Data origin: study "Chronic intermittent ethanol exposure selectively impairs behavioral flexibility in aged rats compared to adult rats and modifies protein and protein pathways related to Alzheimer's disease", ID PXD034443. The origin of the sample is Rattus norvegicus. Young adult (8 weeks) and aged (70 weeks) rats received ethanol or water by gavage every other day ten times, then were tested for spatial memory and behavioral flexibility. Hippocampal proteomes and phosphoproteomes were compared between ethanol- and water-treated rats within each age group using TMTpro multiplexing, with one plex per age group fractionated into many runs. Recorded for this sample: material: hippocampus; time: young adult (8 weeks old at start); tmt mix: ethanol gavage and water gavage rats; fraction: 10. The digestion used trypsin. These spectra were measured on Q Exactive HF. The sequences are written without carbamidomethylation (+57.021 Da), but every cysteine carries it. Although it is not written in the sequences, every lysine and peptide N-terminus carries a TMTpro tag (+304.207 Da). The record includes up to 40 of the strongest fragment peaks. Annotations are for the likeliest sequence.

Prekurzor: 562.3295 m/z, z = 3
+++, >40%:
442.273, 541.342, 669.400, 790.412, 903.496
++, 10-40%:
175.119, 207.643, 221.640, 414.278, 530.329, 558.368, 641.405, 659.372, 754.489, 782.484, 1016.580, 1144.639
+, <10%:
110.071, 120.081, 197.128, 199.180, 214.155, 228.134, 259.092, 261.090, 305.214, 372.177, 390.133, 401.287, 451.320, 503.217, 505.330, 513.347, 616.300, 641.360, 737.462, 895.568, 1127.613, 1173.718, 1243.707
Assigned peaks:
669.400 → b3
790.412 → y6
442.273 → b1
903.496 → y7
541.342 → b2
1016.580 → y8
659.372 → y5
782.484 → b4
641.405 → a3
221.640 → b1++
175.119 → y1
414.278 → a1
1144.639 → y9
530.329 → y4
754.489 → a4
513.347 → a2
1127.613 → y9-NH3
401.287 → y3
110.071 → Imm-H
390.133 → int(MEE)
503.217 → int(IMEE)
305.214 → whole tag
228.134 → int(VQ)
1243.707 → y10
261.090 → int(ME)
895.568 → b5
641.360 → y5-H2O
259.092 → int(EE)
372.177 → int(EEL)
Best candidate: HVQIIMEELLR
Probability: 99%
Modified residues: only the fixed ones; Chemical formula: C69[13C]7H130N18[15N]2O20S; Monoisotopic mass: 1683.9667 Da; Mass error: +0.0 ppm; Cleavages seen: 9 of 10; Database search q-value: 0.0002; Neutral mass: 1683.967 Da; Stretches of unproven order: none